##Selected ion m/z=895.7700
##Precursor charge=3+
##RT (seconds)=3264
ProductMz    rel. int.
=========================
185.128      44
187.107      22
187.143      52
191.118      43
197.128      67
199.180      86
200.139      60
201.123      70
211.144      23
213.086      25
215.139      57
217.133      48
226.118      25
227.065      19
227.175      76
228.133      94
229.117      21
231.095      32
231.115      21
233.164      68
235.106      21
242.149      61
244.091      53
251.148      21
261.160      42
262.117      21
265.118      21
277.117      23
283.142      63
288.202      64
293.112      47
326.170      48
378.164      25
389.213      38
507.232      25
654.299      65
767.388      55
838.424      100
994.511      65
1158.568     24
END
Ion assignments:
199.180 → a2
227.175 → b2
228.133 → int. GVA
378.164 → int. TEF
507.232 → y4
654.299 → y5
767.388 → y6
838.424 → y7
994.511 → y9
Assignment: ILTEFLQFYEDQYGVALFNSMR picked at isotope +1
Estimated confidence: 85%
Not ruled out: none
Theoretical neutral mass: 2683.2992 Da
Intensity explained: 32%
Backbone bonds with an ion: 6 of 21
Measured neutral mass: 2684.288 Da (M+1 peak)
Residues whose order the peaks leave open: T3-Y13, G14-V15, N19-R22

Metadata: The sample under study is from Homo sapiens. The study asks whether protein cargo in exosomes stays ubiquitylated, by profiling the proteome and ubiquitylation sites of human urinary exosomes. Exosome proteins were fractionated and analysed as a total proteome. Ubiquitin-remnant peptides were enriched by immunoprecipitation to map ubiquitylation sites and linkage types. Digestion was done with trypsin. Fragmentation used: HCD.